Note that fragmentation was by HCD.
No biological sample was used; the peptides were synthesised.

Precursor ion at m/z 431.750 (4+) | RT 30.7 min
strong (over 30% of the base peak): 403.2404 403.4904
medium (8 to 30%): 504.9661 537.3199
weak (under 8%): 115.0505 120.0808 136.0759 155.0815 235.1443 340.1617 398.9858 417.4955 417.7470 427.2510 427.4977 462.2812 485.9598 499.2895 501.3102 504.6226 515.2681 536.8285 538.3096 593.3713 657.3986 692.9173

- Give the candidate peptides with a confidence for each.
  GGPGAAQLAHLHGILRR
Confidence in the match: 0.99
Alternative assignments: none in contention

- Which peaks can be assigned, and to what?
  b2+ 115.05
b5+ 340.16
y15++++ 403.24
y15++++ isotope 403.49
y16++++ 417.50
y16++++ isotope 417.75
precursor-H2O++++ 427.25
precursor-NH3++++ 427.50
y12+++ 462.28
y13+++ 485.96
y8++ 501.31
y14+++ 504.97
y9++ 536.83
y15+++ 537.32
y10++ 593.37
y11++ 657.40
y12++ 692.92